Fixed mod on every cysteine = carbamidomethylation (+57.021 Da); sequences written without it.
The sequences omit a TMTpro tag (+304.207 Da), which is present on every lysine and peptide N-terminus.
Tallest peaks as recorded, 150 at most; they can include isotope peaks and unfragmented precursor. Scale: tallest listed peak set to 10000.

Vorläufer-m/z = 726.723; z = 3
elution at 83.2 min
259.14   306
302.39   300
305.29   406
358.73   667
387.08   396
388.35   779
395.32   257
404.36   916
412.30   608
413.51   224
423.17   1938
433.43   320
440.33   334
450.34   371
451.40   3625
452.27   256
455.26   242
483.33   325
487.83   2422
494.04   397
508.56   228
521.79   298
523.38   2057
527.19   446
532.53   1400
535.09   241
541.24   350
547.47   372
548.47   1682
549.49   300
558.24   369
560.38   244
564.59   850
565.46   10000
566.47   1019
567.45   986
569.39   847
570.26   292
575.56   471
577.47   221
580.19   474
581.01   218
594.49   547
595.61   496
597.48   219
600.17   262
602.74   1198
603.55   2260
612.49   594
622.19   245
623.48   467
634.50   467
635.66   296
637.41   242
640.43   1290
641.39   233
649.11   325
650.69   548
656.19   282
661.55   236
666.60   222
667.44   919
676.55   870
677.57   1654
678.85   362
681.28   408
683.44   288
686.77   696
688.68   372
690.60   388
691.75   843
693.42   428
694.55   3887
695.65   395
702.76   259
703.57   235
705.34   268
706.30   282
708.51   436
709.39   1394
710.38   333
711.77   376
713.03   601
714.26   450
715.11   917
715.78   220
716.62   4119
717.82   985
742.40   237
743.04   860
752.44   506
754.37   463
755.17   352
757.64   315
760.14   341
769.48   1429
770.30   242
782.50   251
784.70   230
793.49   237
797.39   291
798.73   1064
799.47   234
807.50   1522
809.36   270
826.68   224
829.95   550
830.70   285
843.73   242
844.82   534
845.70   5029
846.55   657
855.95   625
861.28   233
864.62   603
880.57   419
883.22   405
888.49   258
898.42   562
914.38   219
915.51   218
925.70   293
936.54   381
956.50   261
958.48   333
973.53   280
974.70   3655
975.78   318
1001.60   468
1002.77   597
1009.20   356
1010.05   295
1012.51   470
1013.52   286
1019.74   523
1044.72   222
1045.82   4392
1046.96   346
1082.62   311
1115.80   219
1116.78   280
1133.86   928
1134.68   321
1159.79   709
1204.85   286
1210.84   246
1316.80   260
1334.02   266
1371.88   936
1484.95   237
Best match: VQALEEANN(-17.03)DLENK
Match confidence: 70%
Alternative assignments: another sequence or form (prob. 30%)
Observed mass: 2177.147 Da
What each peak is: b1 = 404.36, y1 = 451.40, y1 M+1 = 452.27, b7 2+ = 523.38, b2 = 532.53, y2-NH3 = 548.47, y2-NH3 M+1 = 549.49, y2 = 565.46, y2 M+1 = 566.47, y8 2+ = 602.74, b3 = 603.55, y9 2+ = 667.44, y3-H2O = 676.55, y3-NH3 or b10-H2O 2+ = 677.57, y3 = 694.55, y3 M+1 = 695.65, b4 = 716.62, b4 M+1 = 717.82, b11 2+ = 743.04, b12-H2O 2+ = 798.73, y4 or b12 2+ = 807.50, b5 = 845.70, b5 M+1 = 846.55, b6 = 974.70, b6 M+1 = 975.78, y6 = 1019.74, b7 = 1045.82, b7 M+1 = 1046.96, y7 = 1133.86, y7 M+1 = 1134.68, b8 = 1159.79, y8 = 1204.85, b10 = 1371.88, b11 = 1484.95

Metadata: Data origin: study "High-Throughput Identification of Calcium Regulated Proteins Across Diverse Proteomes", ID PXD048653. The biological material was derived from Homo sapiens. Conditions of this sample: strain: HEK293T; material: cell lysate, soluble fraction after heating; treatment: thermal gradient 42-62 °C (PISA). enzyme=trypsin. Peptides were fragmented with CID and the spectra were recorded on Orbitrap Eclipse. Fragment masses are of low resolution, good to about 0.5 m/z.